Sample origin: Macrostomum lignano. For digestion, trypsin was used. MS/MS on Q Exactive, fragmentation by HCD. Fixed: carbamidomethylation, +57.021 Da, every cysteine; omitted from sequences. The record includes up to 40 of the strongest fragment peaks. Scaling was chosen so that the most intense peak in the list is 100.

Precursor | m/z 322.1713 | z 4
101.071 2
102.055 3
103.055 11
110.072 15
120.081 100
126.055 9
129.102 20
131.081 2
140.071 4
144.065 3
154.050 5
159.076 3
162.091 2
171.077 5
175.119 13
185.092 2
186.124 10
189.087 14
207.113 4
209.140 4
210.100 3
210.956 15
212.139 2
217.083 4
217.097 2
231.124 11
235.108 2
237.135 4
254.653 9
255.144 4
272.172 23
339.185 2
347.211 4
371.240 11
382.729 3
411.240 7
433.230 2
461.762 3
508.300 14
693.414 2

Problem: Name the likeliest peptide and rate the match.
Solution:
1. FSETGAGKHVPR (confident)

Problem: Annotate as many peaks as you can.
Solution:
  102.055 immonium E
  110.072 immonium H
  120.081 immonium F
  131.081 internal TG-CO
  159.076 internal TG
  175.119 y_1
  186.124 y_3++
  189.087 internal SE-CO
  207.113 a_2
  209.140 internal HV-CO
  217.083 internal SE
  217.097 b_2-H2O
  235.108 b_2
  237.135 internal HV
  254.653 y_4++
  255.144 y_2-NH3
  272.172 y_2
  347.211 y_6++
  371.240 y_3
  382.729 y_7++
  411.240 y_8++
  461.762 y_9++
  508.300 y_4
  693.414 y_6

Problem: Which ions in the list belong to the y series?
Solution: y1, y2, y3, y4, y6, y7, y8 and y9.

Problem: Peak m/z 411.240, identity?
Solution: The peak at m/z 411.240 is y_8++: the last 8 residues (GAGKHVPR), charge 2+.

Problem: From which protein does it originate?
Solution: Reverse transcriptase domain-containing protein (A0A1I8IEM9), residues 1189 to 1200; the same sequence is also encoded elsewhere (other genes: 10).

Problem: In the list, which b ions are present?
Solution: b2.